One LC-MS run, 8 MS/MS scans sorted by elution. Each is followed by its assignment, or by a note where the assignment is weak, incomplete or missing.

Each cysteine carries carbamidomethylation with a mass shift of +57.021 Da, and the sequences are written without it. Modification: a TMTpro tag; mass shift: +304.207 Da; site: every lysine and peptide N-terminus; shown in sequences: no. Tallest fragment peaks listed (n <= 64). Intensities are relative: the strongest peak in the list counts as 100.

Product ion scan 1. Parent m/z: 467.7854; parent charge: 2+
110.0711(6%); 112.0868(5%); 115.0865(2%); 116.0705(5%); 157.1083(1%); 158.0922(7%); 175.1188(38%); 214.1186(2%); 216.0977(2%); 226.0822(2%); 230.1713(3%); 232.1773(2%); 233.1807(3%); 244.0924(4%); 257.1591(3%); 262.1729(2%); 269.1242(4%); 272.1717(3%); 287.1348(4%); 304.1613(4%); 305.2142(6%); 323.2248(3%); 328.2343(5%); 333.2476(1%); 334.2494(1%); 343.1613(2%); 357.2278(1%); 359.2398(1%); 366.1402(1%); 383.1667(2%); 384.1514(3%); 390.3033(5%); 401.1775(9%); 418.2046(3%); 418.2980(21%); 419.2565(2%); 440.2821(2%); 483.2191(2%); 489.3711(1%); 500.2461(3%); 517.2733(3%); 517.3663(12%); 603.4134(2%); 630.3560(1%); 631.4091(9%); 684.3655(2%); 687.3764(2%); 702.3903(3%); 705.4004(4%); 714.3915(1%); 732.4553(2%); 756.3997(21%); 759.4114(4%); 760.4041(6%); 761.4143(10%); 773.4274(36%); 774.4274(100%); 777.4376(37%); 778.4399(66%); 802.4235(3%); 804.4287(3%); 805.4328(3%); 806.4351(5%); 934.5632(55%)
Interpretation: not identified

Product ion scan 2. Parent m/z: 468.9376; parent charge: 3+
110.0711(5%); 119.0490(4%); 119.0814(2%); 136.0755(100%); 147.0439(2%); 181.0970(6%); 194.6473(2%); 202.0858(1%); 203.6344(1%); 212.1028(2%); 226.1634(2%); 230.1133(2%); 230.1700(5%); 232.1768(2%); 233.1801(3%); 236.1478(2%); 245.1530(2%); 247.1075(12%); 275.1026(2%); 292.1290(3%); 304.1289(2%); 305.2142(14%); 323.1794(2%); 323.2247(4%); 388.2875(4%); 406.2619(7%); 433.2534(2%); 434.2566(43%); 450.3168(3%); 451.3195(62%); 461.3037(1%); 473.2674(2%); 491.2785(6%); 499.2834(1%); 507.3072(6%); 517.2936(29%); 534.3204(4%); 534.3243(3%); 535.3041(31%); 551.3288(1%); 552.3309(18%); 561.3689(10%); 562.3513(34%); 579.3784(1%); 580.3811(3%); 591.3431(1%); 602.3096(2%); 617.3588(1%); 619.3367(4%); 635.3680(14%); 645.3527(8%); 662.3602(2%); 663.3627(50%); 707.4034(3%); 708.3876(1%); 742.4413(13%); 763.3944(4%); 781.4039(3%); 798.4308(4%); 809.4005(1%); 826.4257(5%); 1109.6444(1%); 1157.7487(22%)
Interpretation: unassigned

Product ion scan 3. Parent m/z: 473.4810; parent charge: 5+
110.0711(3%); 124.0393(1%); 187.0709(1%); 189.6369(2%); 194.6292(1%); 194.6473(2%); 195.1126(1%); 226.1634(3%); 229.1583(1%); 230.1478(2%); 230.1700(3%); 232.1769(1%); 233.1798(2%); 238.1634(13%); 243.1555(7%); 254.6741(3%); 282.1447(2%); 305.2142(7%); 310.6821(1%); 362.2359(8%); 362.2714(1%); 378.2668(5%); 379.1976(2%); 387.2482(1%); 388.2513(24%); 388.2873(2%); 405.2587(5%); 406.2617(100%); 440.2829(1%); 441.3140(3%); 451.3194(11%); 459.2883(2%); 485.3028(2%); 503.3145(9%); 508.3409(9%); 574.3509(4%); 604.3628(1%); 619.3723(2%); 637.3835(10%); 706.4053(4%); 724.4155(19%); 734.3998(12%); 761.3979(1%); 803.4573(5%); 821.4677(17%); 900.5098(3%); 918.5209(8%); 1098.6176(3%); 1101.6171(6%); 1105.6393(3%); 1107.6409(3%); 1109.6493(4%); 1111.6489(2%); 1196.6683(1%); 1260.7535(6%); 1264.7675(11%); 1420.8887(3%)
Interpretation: no confident match

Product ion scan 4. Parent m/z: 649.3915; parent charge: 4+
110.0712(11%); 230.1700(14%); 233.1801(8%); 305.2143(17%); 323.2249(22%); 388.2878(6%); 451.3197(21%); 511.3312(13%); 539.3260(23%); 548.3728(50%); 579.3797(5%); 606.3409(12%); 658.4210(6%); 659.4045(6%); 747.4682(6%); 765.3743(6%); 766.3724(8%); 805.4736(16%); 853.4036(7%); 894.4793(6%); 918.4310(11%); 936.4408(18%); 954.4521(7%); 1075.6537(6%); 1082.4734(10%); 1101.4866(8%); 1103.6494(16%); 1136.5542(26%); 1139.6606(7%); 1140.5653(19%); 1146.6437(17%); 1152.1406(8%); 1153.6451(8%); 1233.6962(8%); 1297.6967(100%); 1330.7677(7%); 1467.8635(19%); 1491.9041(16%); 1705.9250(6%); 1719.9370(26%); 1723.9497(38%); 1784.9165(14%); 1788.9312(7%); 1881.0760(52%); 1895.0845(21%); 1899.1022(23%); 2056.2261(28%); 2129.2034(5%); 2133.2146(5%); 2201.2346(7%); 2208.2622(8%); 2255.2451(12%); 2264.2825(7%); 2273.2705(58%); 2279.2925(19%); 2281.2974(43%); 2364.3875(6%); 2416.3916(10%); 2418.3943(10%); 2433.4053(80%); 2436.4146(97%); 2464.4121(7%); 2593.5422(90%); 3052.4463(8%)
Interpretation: no confident match

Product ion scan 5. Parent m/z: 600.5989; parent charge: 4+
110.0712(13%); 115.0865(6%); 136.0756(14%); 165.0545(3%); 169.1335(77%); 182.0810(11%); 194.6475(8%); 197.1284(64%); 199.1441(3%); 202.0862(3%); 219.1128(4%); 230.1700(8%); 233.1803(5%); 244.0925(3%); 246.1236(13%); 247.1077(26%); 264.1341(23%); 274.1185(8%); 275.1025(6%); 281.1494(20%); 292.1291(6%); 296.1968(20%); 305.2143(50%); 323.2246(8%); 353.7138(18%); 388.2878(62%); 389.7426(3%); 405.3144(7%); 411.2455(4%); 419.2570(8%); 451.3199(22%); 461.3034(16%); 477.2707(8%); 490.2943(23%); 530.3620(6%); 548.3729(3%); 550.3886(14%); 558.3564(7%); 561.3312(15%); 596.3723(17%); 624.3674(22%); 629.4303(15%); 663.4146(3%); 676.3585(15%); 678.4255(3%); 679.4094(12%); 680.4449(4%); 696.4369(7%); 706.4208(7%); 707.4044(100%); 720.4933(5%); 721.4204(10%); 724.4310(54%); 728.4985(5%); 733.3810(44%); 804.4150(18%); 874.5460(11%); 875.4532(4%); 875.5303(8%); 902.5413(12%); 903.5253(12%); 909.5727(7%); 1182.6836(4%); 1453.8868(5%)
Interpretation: unidentified

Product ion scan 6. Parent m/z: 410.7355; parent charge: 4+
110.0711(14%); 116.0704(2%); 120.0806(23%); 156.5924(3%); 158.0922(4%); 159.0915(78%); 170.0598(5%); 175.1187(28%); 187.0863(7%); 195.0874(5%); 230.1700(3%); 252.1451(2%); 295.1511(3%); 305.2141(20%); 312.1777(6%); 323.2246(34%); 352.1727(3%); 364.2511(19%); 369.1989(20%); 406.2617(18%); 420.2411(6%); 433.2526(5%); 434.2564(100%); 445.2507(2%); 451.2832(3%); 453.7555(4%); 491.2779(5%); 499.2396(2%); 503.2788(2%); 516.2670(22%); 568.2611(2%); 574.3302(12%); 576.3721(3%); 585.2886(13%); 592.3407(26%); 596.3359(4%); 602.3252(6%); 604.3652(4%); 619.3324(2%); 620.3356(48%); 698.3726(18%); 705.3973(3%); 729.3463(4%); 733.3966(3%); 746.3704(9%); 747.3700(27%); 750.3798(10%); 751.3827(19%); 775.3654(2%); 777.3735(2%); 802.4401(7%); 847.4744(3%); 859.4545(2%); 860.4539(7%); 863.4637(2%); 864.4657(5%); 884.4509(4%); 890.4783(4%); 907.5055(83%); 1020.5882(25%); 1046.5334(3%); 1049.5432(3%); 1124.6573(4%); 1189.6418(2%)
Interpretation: not identified

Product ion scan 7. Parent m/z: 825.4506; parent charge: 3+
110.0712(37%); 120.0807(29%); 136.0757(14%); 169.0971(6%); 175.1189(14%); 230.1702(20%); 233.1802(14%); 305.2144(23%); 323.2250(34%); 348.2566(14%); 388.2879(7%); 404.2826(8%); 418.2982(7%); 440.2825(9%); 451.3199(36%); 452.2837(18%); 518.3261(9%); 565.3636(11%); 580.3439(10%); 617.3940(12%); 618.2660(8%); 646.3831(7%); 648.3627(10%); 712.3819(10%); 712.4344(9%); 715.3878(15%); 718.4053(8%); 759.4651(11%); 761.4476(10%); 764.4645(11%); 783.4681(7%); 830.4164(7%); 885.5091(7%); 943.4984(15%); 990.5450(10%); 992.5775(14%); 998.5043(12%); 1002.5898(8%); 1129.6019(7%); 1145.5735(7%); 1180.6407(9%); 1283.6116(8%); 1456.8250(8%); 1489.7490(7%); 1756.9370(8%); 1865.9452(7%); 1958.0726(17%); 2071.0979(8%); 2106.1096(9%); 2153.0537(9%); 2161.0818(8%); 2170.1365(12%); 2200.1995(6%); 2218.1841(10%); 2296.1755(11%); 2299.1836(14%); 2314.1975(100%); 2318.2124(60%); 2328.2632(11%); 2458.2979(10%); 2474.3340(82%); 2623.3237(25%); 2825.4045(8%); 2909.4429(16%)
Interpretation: not identified

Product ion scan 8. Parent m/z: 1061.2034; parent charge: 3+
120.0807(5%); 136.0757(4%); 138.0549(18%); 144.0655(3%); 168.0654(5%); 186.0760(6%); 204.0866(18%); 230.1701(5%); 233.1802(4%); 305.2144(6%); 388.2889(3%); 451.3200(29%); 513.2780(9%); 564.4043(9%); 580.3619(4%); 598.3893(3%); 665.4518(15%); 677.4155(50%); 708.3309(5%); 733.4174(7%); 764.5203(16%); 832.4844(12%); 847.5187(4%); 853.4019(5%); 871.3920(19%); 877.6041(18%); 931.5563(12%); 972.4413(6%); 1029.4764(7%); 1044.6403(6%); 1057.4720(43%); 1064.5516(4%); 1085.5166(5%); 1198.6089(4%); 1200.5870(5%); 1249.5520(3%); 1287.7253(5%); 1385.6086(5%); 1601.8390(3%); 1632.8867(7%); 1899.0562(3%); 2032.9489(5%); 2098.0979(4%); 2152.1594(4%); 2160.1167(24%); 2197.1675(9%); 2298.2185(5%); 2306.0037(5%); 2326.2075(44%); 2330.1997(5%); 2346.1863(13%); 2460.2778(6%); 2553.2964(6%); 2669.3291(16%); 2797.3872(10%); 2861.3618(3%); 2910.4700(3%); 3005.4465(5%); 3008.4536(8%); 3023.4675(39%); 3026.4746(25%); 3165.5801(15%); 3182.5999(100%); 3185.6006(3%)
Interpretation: CDQYWPTENTEEYGNIIVTLK, probability 90%
Marked peaks: imm(Y) (136.08), tag ion (305.21), y1 (451.32), y2 (564.40), y3 (665.45), b3 (708.33), y4 (764.52), b4 (871.39), y5 (877.60), a5 (1029.48), b5 (1057.47)

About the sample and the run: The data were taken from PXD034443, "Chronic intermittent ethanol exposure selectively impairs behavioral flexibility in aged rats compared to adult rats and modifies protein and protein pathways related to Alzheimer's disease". Sample organism: Rattus norvegicus. Sample conditions: material: hippocampus; time: aged (70 weeks old at start); tmt mix: ethanol gavage and water gavage rats; fraction: 23. Protein cleavage by trypsin. Measured on Q Exactive HF.